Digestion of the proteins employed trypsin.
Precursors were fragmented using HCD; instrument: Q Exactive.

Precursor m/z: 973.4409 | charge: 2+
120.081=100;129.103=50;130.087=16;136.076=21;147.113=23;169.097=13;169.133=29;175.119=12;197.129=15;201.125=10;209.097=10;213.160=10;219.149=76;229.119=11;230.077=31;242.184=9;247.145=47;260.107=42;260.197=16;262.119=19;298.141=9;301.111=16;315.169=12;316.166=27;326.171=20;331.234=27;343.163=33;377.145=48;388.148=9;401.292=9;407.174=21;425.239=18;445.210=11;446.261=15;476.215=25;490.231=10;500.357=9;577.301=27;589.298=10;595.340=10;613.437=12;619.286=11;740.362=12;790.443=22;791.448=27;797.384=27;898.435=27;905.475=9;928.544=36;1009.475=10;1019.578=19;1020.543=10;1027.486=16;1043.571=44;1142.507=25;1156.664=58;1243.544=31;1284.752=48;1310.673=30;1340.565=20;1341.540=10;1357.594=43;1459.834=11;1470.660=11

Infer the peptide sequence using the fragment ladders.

For the precursor at m/z 973.4409 in charge state 2+, the neutral mass is 1944.867 Da.

y series read C-terminus first; origin at water plus a proton (19.018):
y1 147.113: +128.095 = K
y2 260.197: +113.084 = L/I
y3 331.234: +71.037 = A
y4 446.261: +115.027 = D
y5 577.301: +131.040 = M
y6 740.362: +163.061 = Y
y7 797.384: +57.022 = G
y8 898.435: +101.051 = T
y9 1027.486: +129.051 = E
y10 1142.507: +115.021 = D
y11 1243.544: +101.037 = T
y12 1357.594: +114.050 = N
Step from the final y ion to the whole peptide (MH+): 588.28 = a gap of unknown composition

b series read N-terminus first; origin at a proton (1.007):
b2 247.145: +246.138 = a gap that fits F + V (order open)
b4 476.215: +229.070 = a gap that fits D + N (order open)
b5 589.298: +113.083 = L/I

The steps fix [246.138][229.070]LNTDETGYMDALK, where a mass stands for residues that they leave open. Read L as L or I.

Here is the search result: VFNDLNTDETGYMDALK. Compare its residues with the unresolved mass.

VF accounts for the 246.138 gap (calc. 246.137).
ND accounts for the 229.070 gap (calc. 229.070).
Total: 1944.878 Da calculated, 1944.867 Da from the precursor.

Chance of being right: 0.90
Annotation: imm. F 120.081, a2 219.149, y1-H2O 129.103, int. FND 377.145, b2 247.145, y12 1357.594, int. NDL 343.163, int. ND 230.077, y11 1243.544, y3 331.234, y8 898.435, y7 797.384, y5 577.301, y10 1142.507, b4 476.215, y1 147.113, imm. Y 136.076, y12-NH3 1340.565, int. FN 262.119, y2 260.197, y9 1027.486, y1-NH3 130.087, y4 446.261, y6 740.362, int. DL 229.119, b5 589.298, int. FNDL 490.231, int. DL-CO 201.125, y9-H2O 1009.475, y2-H2O 242.184